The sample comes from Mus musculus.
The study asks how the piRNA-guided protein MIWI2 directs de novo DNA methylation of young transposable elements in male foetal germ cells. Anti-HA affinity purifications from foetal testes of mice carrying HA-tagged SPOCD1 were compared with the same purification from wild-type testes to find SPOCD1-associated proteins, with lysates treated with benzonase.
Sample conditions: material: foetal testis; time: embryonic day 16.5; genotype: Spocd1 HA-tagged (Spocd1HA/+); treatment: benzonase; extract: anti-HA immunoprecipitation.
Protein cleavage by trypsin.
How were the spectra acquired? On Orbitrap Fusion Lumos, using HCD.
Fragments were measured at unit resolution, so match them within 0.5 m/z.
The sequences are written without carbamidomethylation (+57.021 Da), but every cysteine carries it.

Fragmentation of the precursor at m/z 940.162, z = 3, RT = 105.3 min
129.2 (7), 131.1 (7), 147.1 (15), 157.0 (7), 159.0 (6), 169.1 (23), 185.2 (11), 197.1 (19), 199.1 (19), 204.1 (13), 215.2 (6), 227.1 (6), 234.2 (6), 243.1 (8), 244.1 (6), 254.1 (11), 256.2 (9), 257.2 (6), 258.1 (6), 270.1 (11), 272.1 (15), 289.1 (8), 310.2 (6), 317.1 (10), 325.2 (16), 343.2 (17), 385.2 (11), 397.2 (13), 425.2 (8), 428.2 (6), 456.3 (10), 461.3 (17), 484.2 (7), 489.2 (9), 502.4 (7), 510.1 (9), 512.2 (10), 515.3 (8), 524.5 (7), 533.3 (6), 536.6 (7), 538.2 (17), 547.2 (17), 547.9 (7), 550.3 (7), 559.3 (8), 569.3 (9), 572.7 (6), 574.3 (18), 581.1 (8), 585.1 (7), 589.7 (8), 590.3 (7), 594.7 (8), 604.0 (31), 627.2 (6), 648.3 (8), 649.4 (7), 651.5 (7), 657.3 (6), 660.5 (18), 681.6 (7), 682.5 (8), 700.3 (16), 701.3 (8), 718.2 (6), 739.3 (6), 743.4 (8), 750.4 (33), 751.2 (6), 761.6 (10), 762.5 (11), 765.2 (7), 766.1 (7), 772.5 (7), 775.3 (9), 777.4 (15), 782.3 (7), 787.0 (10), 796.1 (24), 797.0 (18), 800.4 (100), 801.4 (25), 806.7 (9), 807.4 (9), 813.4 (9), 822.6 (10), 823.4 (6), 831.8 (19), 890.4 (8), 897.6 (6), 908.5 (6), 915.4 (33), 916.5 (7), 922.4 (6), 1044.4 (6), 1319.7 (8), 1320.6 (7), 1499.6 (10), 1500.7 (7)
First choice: KKYDLESASAILPSSALEDPELGSLGK
Certainty: almost certain
PTMs: none; Formula: C124H204N30O44; Calculated mass: 2817.4648 Da; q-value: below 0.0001; Protein: Rab11 family-interacting protein 5 (Rab11fip5, Q8R361); Residues: 201-227; Species: Mus musculus; Neutral mass: 2817.464 Da; Residues the ladder does not order: K1-L5, S7-A10, P13-S15, P20-E21, G23-S24
Matched peaks: {"y1": 147.1, "y2": 204.1, "y3": 317.1, "b5++": 325.2, "y5": 461.3, "b10++": 547.2, "y6": 574.3, "b11++": 604.0, "b5": 648.3, "b12++": 660.5, "y15++": 750.4, "b6": 777.4, "y8-H2O": 782.3, "b15-H2O++ or b22+++": 787.0, "b15++": 796.1, "y8": 800.4, "y8 13C": 801.4, "b16-H2O++": 822.6, "b16++": 831.8, "y9": 915.4, "y9 13C": 916.5, "y10": 1044.4, "b12": 1319.7, "b12 13C": 1320.6, "y15": 1499.6, "y15 13C": 1500.7}